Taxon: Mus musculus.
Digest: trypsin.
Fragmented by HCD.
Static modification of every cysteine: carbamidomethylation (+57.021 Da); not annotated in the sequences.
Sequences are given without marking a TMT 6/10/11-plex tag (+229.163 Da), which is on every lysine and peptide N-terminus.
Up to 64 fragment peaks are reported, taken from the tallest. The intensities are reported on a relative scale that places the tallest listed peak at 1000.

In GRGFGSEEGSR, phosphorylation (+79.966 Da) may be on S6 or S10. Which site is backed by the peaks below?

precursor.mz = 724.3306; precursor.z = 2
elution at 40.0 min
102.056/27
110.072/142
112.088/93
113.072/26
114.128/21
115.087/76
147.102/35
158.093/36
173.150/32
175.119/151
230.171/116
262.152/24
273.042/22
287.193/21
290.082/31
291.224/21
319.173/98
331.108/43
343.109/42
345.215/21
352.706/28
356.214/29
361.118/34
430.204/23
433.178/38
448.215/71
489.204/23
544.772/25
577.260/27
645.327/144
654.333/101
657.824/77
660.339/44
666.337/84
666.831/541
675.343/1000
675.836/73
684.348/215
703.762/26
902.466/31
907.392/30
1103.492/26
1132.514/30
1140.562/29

The site is S6, and the peptide is written GRGFGS(ph)EEGSR. Ion(s) y3 at 319.173, y4 at 448.215 and y5 at 577.260: match for S6, no match for S10.

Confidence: 99%
Interpreted peaks:
immonium E 102.056
immonium R-NH3 112.088
y1-NH3 158.093
y1 175.119
cleaved tag 230.171
y2 262.152
b1 287.193
y3 319.173
b5 2+ 352.706
y4-H2O 430.204
y4 448.215
b9-H3PO4 2+ 544.772
y5 577.260
parent-H3PO4 2+ 675.343
b7-H3PO4 902.466
y9-H3PO4 907.392